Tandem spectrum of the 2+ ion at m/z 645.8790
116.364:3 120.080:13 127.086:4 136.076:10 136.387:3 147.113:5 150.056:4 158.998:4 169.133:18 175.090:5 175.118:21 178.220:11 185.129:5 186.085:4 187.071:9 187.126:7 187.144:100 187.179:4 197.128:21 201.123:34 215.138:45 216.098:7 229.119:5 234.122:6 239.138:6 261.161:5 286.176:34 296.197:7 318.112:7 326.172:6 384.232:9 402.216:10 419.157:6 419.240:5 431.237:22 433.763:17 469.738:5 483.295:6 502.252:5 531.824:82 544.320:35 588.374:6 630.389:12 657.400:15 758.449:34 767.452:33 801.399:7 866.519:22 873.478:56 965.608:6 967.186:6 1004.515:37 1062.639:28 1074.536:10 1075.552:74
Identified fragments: 175.118 (y1 +R); 630.389 (y5); 767.452 (y6 +H); 384.232 (y6++); 866.519 (y7 +V); 433.763 (y7++); 483.295 (y8++ +V); 1062.639 (y9 +P); 531.824 (y9++); 588.374 (y10++ +I); 229.119 (b2 +DI); 326.172 (b3 +P); 201.123 (a2); 296.197 (int(PVV))
Top candidate: DIPVVHQLLTR (high, 99%)
Modifications: none
Formula: C58H99N17O16
Theoretical neutral mass: 1289.7456 Da
Backbone bonds with an ion: 7 of 10
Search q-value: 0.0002
Protein's organism: Homo sapiens
Measured neutral mass: 1289.743 Da

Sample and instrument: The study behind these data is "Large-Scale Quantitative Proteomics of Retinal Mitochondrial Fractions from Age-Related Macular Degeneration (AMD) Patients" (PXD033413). Species sampled: Homo sapiens. Experimental condition: material: retinal pigment epithelium, organelle-enriched fraction; clinical group: no AMD (Minnesota Grading System stage 1). Peptides were produced with trypsin as the protease. Instrument for these spectra: Orbitrap Fusion Lumos.